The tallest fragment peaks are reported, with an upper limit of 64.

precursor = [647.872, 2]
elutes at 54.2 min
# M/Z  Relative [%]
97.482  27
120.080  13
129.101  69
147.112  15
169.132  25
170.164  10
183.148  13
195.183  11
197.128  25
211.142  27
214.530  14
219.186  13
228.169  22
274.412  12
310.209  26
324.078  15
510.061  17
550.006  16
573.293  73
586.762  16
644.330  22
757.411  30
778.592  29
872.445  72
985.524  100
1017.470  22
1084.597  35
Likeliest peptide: LPVLDIAPNSQK (prob. 0.99)
Modifications: none; Molecular formula: C58H99N15O18; Calculated mass: 1293.7293 Da; Intensity explained: 69%; From protein: Transmembrane protein (GSPATT00030253001, A0BM52); Position in protein: 1151-1162; Observed mass: 1293.729 Da
Peak annotations:
129.101,y1-H2O
147.112,y1
169.132,internal PV-CO
183.148,a2
197.128,internal PV
211.142,b2
310.209,b3
573.293,y5
644.330,y6
757.411,y7
872.445,y8
985.524,y9
1084.597,y10

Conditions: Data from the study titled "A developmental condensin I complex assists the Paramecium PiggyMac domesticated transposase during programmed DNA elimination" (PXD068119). The sample derives from Paramecium tetraurelia. Protease used: trypsin. Instrument of acquisition: timsTOF Pro 2.